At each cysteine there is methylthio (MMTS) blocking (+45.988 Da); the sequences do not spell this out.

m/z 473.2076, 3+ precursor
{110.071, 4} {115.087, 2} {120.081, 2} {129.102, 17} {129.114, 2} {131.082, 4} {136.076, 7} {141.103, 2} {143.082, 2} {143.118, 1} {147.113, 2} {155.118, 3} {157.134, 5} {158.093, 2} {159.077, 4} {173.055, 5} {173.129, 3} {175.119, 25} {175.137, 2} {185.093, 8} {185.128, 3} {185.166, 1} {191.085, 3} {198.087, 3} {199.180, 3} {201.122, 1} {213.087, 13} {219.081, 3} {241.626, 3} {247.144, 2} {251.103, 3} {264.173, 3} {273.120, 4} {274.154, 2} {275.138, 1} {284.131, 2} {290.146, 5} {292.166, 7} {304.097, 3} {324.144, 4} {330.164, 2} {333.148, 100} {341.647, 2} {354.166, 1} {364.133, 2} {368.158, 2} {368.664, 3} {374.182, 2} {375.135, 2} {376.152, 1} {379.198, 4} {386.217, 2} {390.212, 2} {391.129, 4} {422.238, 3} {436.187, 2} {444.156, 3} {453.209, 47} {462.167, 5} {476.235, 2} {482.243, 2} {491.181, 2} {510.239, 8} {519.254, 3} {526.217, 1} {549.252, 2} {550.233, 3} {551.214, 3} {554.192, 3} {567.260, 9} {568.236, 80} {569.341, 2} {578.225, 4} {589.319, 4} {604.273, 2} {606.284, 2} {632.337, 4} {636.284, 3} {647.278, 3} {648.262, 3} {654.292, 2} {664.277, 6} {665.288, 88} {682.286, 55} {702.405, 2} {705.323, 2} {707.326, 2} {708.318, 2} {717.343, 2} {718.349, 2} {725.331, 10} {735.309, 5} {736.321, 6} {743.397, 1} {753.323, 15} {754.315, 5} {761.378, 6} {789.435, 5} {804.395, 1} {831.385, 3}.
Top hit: KYSMGDAPDYDR
Reliability: 0.99
Chemical formula: C60H88N16O22S | Mass error: +2.1 ppm | Explained intensity: 78% | Cleavages seen: 10 of 11 | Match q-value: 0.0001 | Measured neutral mass: 1416.601 Da | Residues whose order the peaks leave open: K1-Y2
Annotated peaks: immonium R 129.114, immonium Y 136.076, y(1)-NH3 158.093, int. GD 173.055, y(1) 175.119, int. PD-CO 185.093, int. SM-CO 191.085, int. PD 213.087, int. SM 219.081, int. YS 251.103, a(2) 264.173, y(2)-NH3 273.120, b(2)-H2O 274.154, b(2)-NH3 275.138, b(5)²⁺ 284.131, y(2) 290.146, b(2) 292.166, int. MGD 304.097, y(5)-H2O²⁺ 324.144, y(5)²⁺ 333.148, b(6)²⁺ 341.647, b(7)-H2O²⁺ 368.158, y(6)²⁺ 368.664, int. MGDA 375.135, y(10)³⁺ 376.152, b(3) 379.198, int. SMGD 391.129, y(3)-NH3 436.187, y(3) 453.209, a(4) 482.243, b(4) 510.239, b(5)-H2O 549.252, b(5)-NH3 550.233, y(4)-NH3 551.214, b(5) 567.260, y(4) 568.236, y(5)-H2O 647.278, y(5)-NH3 648.262, a(6) 654.292, b(6)-H2O 664.277, y(5) 665.288, b(6) 682.286, a(7) 725.331, b(7)-H2O 735.309, y(6) 736.321, b(7) 753.323

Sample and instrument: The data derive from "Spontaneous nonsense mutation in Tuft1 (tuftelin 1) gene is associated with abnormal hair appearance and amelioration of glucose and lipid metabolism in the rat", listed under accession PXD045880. Organism(s): Rattus norvegicus. Cleavage enzyme: trypsin. Spectra from Orbitrap Exploris 480, fragmentation method HCD.